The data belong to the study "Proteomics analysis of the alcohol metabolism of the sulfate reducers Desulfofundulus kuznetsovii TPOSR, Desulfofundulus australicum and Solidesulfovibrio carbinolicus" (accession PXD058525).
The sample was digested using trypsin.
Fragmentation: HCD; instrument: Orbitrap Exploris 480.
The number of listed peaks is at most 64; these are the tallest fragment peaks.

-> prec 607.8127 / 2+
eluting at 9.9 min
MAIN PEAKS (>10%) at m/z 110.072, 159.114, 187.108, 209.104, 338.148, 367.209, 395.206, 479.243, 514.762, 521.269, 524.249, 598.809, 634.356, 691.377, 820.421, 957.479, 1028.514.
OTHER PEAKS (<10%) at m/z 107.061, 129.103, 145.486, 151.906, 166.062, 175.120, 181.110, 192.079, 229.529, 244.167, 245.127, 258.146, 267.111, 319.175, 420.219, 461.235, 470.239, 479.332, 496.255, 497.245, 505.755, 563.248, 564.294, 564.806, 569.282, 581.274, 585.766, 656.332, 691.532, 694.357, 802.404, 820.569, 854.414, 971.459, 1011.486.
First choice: SVAHEGLTTGSR
How sure: very high
Mods: none; Formula: C49H83N17O19; Explained intensity: 92%; Cleavages seen: 10 of 11; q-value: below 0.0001; From protein: Lipocalin-like domain-containing protein (C3Y92_17265, A0A4P6HQ33); Protein positions: 37-48
Explained peaks:
  175.120 y1
  319.175 y3
  420.219 y4
  521.269 y5
  634.356 y6
  691.377 y7
  820.421 y8
  957.479 y9
  479.243 y9++
  1028.514 y10
  514.762 y10++
  564.294 y11++
  187.108 b2
  258.146 b3
  395.206 b4
  524.249 b5
  581.274 b6
  694.357 b7
  245.127 y2-NH3
  802.404 y8-H2O
  470.239 y9-H2O++
  1011.486 y10-NH3
  505.755 y10-H2O++
  159.114 a2
  367.209 a4
  496.255 a5
  598.809 prec-H2O++
  181.110 int AH-CO
  209.104 int AH
  267.111 int HE
  338.148 int AHE
  110.072 imm H